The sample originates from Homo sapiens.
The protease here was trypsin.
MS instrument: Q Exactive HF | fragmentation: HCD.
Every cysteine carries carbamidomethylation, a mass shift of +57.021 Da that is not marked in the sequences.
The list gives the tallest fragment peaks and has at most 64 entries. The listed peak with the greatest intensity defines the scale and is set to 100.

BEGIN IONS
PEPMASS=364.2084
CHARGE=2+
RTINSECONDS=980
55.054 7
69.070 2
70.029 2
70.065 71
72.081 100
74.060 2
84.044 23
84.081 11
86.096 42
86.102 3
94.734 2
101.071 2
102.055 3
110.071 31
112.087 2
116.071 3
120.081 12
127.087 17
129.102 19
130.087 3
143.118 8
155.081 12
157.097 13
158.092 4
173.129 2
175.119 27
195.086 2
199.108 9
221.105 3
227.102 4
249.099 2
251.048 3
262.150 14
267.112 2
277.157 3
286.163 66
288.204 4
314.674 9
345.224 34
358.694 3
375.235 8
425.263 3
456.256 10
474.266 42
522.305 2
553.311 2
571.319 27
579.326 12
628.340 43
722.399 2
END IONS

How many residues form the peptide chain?
7 residues long.

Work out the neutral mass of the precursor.
First m/z − 1.00728, then × 2: 726.402 Da.

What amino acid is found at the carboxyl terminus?
R, that is, arginine.

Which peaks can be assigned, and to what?
70.065 is Imm-P, 72.081 is Imm-V, 84.044 is Imm-E-18, 86.096 is Imm-L/I, 102.055 is Imm-E, 112.087 is Imm-R-17, 127.087 is internal GP-28, 129.102 is a2, 155.081 is internal GP, 157.097 is b2, 158.092 is y1-17, 175.119 is y1, 199.108 is internal PE-28, 227.102 is internal PE, 277.157 is y5-18^2+, 286.163 is y5^2+, 288.204 is y2, 314.674 is y6^2+, 345.224 is y3, 456.256 is y4-18, 474.266 is y4, 553.311 is y5-18, 571.319 is y5, 628.340 is y6

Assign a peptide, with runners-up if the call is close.
- VGPEGLR - 99%

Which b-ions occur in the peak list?
b2.

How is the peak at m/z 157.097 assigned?
The annotation at m/z 157.097 is b2, which stands for the first 2 residues (VG), charge 1+.

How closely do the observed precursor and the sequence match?
Calculated m/z: 364.2085; error: -0.3 ppm.

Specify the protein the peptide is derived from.
Collagen alpha-3(V) chain (COL5A3, P25940), residues 1354 to 1360.